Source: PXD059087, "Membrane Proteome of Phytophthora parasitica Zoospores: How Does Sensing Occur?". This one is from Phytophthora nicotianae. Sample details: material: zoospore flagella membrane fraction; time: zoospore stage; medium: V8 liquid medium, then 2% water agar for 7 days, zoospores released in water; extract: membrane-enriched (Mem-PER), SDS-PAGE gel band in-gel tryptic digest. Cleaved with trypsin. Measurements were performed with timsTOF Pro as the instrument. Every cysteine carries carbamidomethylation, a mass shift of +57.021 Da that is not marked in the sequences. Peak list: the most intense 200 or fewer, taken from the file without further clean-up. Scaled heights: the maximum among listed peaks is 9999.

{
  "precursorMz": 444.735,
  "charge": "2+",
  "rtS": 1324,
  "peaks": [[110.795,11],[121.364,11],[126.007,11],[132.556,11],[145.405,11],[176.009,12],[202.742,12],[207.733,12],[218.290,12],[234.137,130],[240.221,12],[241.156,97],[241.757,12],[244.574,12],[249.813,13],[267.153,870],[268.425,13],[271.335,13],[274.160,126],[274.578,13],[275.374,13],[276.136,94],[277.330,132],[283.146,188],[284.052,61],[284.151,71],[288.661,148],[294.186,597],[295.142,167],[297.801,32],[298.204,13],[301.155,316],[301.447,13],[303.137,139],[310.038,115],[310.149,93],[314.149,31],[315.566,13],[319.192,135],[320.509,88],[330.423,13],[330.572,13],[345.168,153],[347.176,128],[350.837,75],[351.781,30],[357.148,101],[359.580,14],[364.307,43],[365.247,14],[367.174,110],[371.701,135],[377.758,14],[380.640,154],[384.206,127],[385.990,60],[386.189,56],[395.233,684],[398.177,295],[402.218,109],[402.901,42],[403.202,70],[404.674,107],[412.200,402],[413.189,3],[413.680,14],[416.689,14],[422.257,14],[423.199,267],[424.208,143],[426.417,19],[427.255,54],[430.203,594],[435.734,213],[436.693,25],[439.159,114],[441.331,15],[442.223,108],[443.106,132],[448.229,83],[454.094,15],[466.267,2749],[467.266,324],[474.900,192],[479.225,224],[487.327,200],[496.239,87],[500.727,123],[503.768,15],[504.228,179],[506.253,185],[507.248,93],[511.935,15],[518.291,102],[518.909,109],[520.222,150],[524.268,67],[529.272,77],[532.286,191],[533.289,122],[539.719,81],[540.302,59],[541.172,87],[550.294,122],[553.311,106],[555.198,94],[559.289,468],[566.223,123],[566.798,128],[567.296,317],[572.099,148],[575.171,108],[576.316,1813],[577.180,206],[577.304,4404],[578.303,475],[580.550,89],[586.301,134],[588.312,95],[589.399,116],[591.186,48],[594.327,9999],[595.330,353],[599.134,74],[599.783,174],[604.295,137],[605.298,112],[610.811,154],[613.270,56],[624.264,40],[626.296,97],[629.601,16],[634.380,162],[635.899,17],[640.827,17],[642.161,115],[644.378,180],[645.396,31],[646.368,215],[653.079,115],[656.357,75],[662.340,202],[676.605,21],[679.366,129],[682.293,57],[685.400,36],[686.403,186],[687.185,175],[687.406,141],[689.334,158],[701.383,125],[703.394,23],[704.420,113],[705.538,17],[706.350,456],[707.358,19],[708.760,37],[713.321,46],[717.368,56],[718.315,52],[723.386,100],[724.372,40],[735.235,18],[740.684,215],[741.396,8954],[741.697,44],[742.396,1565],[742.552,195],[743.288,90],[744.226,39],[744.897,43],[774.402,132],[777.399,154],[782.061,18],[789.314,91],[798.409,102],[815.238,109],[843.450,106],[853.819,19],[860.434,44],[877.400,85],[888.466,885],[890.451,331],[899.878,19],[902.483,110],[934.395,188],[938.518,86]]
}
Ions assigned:
- y2 +FK, 294.186
- y3 +T, 395.233
- y4 +A, 466.267
- y5 +Q, 594.327
- y6 +F, 741.396
- b2 +FF, 295.142
- b3 +Q, 423.199
- y5-H2O, 576.316
- y5-NH3, 577.304
- y5-H2O++, 288.661
- y6-H2O, 723.386
- y6-NH3, 724.372
- a2, 267.153
- p-H2O++, 435.734
- p, 888.466
- int. FQ, 276.136
- y4 isotope, 467.266
- y5-NH3 isotope, 578.303
- y5 isotope, 595.330
- y6 isotope, 742.396
Sequences that fit:
  FFQATFK, almost certain, 99%
Modified residues: none; Monoisotopic mass: 887.4541 Da; Matched intensity: 68%; Backbone bonds with an ion: 5 of 6